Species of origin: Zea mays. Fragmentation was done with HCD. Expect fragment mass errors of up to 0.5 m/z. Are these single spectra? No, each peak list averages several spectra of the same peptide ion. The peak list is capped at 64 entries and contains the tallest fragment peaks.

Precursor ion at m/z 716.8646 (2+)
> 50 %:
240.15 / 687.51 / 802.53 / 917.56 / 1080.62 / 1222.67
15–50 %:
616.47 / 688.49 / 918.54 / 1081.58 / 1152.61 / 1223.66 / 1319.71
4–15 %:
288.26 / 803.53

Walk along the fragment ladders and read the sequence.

Converting the precursor at m/z 716.8646 (2+) to neutral mass gives 1431.715 Da.

y fragments, read from the C-terminus, starting with one water and one proton (19.018):
y2 288.26: +269.24 = perhaps L/I + R (order unknown)
y? 616.47: +328.21 = residues not identified by this step
y? 687.51: +71.04 = A
y? 802.53: +115.02 = D
y? 917.56: +115.03 = D
y? 1080.62: +163.06 = Y
y? 1222.67: +142.05 = a gap consistent with A + A
y? 1319.71: +97.04 = P
From the end of the y ladder to the whole peptide (MH+): 113.01 = L/I

Together the steps give LP[142.05]YDDA[328.21][269.24], with each open stretch written as its mass. L = Leu or Ile.

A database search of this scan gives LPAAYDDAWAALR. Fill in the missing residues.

- AA: calculated 142.074, observed 142.05
- WAA: calculated 328.154, observed 328.21
- LR: calculated 269.185, observed 269.24
Its calculated mass is 1431.715 Da, and the precursor gives 1431.715.

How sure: almost certain, 99%
Annotation:
m/z 288.26: y2+
m/z 616.47: y5+
m/z 687.51: y6+
m/z 688.49: y6+ isotope
m/z 802.53: y7+
m/z 803.53: y7+ isotope
m/z 917.56: y8+
m/z 918.54: y8+ isotope
m/z 1080.62: y9+
m/z 1081.58: y9+ isotope
m/z 1222.67: y11+
m/z 1223.66: y11+ isotope
m/z 1319.71: y12+